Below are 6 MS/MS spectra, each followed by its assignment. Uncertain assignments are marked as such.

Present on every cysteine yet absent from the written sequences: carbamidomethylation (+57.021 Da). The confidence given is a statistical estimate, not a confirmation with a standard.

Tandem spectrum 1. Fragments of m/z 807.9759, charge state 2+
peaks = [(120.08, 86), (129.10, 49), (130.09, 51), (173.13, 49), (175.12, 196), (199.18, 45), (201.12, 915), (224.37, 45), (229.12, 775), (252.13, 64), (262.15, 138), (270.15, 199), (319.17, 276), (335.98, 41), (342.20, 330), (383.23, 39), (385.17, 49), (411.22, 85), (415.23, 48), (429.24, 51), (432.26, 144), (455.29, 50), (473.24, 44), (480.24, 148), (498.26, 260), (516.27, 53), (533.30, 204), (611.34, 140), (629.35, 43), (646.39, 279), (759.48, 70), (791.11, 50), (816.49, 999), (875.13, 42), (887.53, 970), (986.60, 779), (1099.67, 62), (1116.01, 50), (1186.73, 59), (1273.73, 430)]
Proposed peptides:
* DLISSLVAGLLTIGSR (99%)
Intensity explained: 87%
Species: Sordaria macrospora
Matched peaks: 175.12 (y(1)), 201.12 (a(2)), 229.12 (b(2)), 262.15 (y(2)), 319.17 (y(3)), 342.20 (b(3)), 411.22 (b(4)-H2O), 415.23 (y(4)-NH3), 429.24 (b(4)), 432.26 (y(4)), 498.26 (b(5)-H2O), 516.27 (b(5)), 533.30 (y(5)), 611.34 (b(6)-H2O), 629.35 (b(6)), 646.39 (y(6)), 759.48 (y(7)), 816.49 (y(8)), 887.53 (y(9)), 986.60 (y(10)), 1099.67 (y(11)), 1186.73 (y(12)), 1273.73 (y(13))

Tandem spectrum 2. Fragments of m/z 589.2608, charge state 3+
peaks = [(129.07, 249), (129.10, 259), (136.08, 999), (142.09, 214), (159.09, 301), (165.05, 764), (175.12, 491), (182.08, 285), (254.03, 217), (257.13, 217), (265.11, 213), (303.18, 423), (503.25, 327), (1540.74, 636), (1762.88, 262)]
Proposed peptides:
* QQENFIDMTSHEMR (60%)
* another sequence or form (40%)
Matched peaks: 175.12 (y(1)), 257.13 (b(2))

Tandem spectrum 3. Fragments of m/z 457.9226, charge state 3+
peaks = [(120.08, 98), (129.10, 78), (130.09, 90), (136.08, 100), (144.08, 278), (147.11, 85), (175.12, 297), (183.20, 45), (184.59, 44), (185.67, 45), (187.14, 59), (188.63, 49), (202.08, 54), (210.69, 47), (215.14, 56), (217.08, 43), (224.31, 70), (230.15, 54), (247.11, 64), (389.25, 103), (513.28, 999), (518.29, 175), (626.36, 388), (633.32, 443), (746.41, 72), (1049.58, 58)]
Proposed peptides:
* RLQDLIDETLR (99%)
Intensity explained: 67%
Species: Sordaria macrospora
Matched peaks: 175.12 (y(1)), 187.14 (TL-CO internal), 215.14 (TL internal), 389.25 (y(3)), 513.28 (b(4)), 518.29 (y(4)), 626.36 (b(5)), 633.32 (y(5)), 746.41 (y(6))

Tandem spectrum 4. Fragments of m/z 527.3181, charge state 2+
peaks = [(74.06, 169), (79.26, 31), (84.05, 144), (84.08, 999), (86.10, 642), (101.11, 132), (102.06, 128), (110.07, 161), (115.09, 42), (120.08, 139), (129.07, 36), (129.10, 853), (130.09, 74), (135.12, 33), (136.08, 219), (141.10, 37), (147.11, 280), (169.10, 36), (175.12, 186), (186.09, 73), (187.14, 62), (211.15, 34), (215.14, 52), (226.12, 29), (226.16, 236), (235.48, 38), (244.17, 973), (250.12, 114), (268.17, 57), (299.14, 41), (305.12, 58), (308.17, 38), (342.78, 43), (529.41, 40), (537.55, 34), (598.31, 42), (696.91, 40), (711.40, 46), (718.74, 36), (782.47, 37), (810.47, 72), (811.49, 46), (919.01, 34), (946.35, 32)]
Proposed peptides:
* KGPSLDIVPK (90%)
Intensity explained: 67%
Species: Sordaria macrospora
Matched peaks: 84.08 (imm K-NH3), 86.10 (imm L/I), 101.11 (a(1)), 129.10 (y(1)-H2O), 130.09 (y(1)-NH3), 147.11 (y(1)), 169.10 (b(2)-NH3), 226.16 (y(2)-H2O), 244.17 (y(2)), 598.31 (b(6)), 711.40 (b(7)), 782.47 (a(8)), 810.47 (b(8))

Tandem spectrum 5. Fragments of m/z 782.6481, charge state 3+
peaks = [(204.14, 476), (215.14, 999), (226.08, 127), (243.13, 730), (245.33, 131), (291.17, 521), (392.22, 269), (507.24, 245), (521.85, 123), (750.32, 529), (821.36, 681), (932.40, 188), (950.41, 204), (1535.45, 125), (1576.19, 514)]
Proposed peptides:
* IEGTFDCESNNEEANEDTSGK (90%)
Intensity explained: 83%
Species: Sordaria macrospora
Matched peaks: 204.14 (y(2)), 215.14 (a(2)), 243.13 (b(2)), 291.17 (y(3)), 392.22 (y(4)), 507.24 (y(5)), 750.32 (y(7)), 821.36 (y(8)), 932.40 (y(9)-H2O), 950.41 (y(9))

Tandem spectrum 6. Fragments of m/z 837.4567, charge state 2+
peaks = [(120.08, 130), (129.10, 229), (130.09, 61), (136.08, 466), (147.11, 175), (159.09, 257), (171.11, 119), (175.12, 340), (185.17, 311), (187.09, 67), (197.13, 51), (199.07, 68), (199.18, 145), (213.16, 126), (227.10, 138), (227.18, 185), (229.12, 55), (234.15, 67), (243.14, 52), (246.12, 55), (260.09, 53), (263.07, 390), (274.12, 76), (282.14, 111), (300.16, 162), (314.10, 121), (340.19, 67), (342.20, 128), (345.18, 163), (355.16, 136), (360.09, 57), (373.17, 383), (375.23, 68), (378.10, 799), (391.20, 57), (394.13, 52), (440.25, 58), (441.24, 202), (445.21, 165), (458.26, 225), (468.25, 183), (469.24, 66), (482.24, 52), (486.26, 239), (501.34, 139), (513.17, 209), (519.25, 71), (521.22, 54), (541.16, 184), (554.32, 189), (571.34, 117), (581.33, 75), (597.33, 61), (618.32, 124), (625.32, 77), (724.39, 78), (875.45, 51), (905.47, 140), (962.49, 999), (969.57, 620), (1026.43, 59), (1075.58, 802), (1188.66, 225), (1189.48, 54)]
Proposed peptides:
* LGSDLLLGSTVVQSER (99%)
Intensity explained: 39%
Species: Sordaria macrospora
Matched peaks: 171.11 (b(2)), 175.12 (y(1)), 260.09 (GSD internal), 342.20 (DLL internal), 345.18 (a(4)), 355.16 (b(4)-H2O), 373.17 (b(4)), 391.20 (y(3)), 458.26 (a(5)), 468.25 (b(5)-H2O), 486.26 (b(5)), 519.25 (y(4)), 581.33 (b(6)-H2O), 618.32 (y(5)), 905.47 (y(8)), 962.49 (y(9)), 1075.58 (y(10)), 1188.66 (y(11))

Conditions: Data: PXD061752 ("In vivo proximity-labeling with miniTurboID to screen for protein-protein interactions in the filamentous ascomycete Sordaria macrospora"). The sample comes from Sordaria macrospora. Proximity labeling (BioID) with a smaller miniTurboID biotin ligase was tested in the filamentous fungus Sordaria macrospora, using the STRIPAK interactor SCI1 as bait. Strains expressing SCI1-TurboID, SCI1-miniTurboID (complementing a sci1 deletion) or free TurboID (control) were grown in three biological replicates, and biotinylated proteins were enriched and identified by label-free LC-MS. Protein cleavage by trypsin. Acquisition instrument: Q Exactive HF. Multiply charged fragments may be listed at their singly charged m/z, since the data were charge-deconvoluted.